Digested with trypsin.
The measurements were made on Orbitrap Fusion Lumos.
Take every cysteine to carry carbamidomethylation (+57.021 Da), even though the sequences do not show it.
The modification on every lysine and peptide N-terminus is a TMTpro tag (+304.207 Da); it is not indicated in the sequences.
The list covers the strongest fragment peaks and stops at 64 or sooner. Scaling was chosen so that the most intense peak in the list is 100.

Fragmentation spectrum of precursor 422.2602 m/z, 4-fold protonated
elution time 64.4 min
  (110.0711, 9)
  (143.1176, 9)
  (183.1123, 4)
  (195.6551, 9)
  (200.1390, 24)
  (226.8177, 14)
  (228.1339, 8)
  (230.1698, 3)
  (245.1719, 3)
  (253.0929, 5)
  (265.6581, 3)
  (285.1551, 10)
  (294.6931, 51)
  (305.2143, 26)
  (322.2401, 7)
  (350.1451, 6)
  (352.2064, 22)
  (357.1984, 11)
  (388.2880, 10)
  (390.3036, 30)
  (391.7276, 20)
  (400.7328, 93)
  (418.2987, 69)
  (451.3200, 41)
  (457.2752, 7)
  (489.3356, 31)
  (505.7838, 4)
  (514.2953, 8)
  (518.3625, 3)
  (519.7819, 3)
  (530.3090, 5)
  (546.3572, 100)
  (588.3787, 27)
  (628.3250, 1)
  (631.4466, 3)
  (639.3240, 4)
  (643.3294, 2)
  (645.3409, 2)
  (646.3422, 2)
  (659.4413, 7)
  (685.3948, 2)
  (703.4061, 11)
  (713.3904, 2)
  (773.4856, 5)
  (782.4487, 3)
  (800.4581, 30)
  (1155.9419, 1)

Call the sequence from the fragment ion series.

The neutral mass is 1685.012 Da for the 4+ precursor at m/z 422.2602.

y-ion ladder, read starting at the C-terminus, from H2O plus a proton (19.018):
y1 451.3200: +432.3022 = K(+304.21)
y2 588.3787: +137.0587 = H
y3 703.4061: +115.0274 = D
y4 800.4581: +97.0520 = P
Mass difference, last y ion to MH+: 885.56 = an unread stretch

The b-ion series, read from the N-terminus, with a start of 1.007 (one proton):
b1 418.2987: +417.2914 = L/I with the terminal +304.21
b2 489.3356: +71.0369 = A
b3 546.3572: +57.0216 = G
b4 659.4413: +113.0841 = L/I
b5 773.4856: +114.0443 = N

From b 773.4856, y 800.4581 and the neutral mass: 113.08 = L/I

The spectrum is assigned to IAGINIPDHK, calculated mass 1685.012 Da. The steps do not tell L from I, so the letters chosen there are not shown by the ladders.

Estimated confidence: confident, 99%
Fragment assignments: 110.0711 [Imm-H], 200.1390 [int IN-28], 228.1339 [int IN], 253.0929 [int DH], 285.1551 [int GIN], 294.6931 [y2^2], 305.2143 [whole tag], 350.1451 [int PDH], 352.2064 [y3^2], 390.3036 [a1], 391.7276 [y4-18^2], 400.7328 [y4^2], 418.2987 [b1], 451.3200 [y1], 457.2752 [y5^2], 489.3356 [b2], 505.7838 [y6-17^2], 514.2953 [y6^2], 518.3625 [a3], 546.3572 [b3], 588.3787 [y2], 631.4466 [a4], 659.4413 [b4], 685.3948 [y3-18], 703.4061 [y3], 773.4856 [b5], 782.4487 [y4-18], 800.4581 [y4]